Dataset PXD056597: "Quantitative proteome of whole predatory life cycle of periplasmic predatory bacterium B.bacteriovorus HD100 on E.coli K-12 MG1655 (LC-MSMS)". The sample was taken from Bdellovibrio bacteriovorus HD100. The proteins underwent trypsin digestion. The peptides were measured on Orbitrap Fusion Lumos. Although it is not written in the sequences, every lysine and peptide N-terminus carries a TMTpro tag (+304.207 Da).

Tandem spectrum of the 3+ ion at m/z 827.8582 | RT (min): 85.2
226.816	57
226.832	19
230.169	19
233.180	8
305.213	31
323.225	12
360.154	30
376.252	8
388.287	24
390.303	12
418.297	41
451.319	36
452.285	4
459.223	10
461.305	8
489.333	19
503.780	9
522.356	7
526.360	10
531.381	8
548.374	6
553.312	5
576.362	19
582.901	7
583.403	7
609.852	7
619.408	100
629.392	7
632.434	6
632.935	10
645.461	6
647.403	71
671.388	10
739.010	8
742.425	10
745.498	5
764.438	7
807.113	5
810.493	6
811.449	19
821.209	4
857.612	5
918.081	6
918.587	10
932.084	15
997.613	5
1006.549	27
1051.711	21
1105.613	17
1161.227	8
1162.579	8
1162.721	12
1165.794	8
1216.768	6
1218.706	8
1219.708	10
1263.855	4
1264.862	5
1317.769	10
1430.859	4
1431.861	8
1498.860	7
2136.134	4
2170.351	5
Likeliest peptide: IASAPFDVIVIKPAK (prob. 99%)
Mods: only the fixed ones
Formula: C99[13C]21H200N20[15N]6O28
Theoretical neutral mass: 2480.5552 Da
Matched intensity: 62%
Backbone bonds with an ion: 12 of 14
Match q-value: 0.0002
Taxon: Bdellovibrio bacteriovorus
Precursor neutral mass: 2480.553 Da
Interpreted peaks: 451.319 [y1]; 522.356 [y2]; 619.408 [y3]; 1051.711 [y4]; 526.360 [y4(2+)]; 582.901 [y5(2+)]; 1263.855 [y6]; 632.434 [y6(2+)]; 918.081 [y11(2+)]; 418.297 [b1]; 489.333 [b2]; 576.362 [b3]; 647.403 [b4]; 1006.549 [b7]; 1105.613 [b8]; 1218.706 [b9]; 1317.769 [b10]; 1430.859 [b11]; 932.084 [b12(2+)]; 629.392 [b4-H2O]; 390.303 [a1]; 548.374 [a3]; 360.154 [int(PFD)]; 459.223 [int(PFDV)]; 645.461 [int(VIK)]; 305.213 [whole tag]; 583.403 [y5(2+) isotope]; 918.587 [y11(2+) isotope]; 1219.708 [b9 isotope]; 1264.862 [y6 isotope]